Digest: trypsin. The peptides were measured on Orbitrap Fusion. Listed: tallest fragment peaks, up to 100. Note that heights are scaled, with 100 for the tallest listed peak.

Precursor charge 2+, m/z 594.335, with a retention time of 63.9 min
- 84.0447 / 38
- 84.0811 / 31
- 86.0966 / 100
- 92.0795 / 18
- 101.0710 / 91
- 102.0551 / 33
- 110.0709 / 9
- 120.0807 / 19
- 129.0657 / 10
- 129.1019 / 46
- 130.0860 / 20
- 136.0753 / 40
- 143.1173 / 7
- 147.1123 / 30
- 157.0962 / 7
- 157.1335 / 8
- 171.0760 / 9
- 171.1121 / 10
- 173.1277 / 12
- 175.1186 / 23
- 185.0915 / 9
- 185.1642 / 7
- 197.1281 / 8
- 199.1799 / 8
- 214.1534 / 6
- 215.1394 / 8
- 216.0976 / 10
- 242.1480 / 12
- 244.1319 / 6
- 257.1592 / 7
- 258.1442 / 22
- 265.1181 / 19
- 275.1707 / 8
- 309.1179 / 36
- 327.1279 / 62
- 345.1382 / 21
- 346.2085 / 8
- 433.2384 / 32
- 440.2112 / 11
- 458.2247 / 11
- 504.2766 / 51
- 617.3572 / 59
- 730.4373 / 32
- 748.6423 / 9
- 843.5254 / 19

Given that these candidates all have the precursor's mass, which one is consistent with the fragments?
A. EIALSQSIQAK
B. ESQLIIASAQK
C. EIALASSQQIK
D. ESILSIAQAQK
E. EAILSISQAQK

B
Per candidate, the matched b and y ions number 2 for A, 10 for B, 1 for C, 3 for D and 3 for E.

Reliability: very strong, 99%
Peak annotations:
imm. E-H2O	84.0447
imm. K-NH3	84.0811
imm. L/I	86.0966
imm. Q	101.0710
a(1)	102.0551
y(1)-H2O	129.1019
y(1)-NH3	130.0860
y(1)	147.1123
internal QL-CO	214.1534
internal SQ	216.0976
internal QL	242.1480
y(5)-NH3^2+	244.1319
y(2)-H2O	257.1592
y(2)-NH3	258.1442
y(2)	275.1707
b(3)-H2O	327.1279
b(3)	345.1382
y(3)	346.2085
y(4)	433.2384
b(4)-H2O	440.2112
b(4)	458.2247
y(5)	504.2766
y(6)	617.3572
y(7)	730.4373
y(8)	843.5254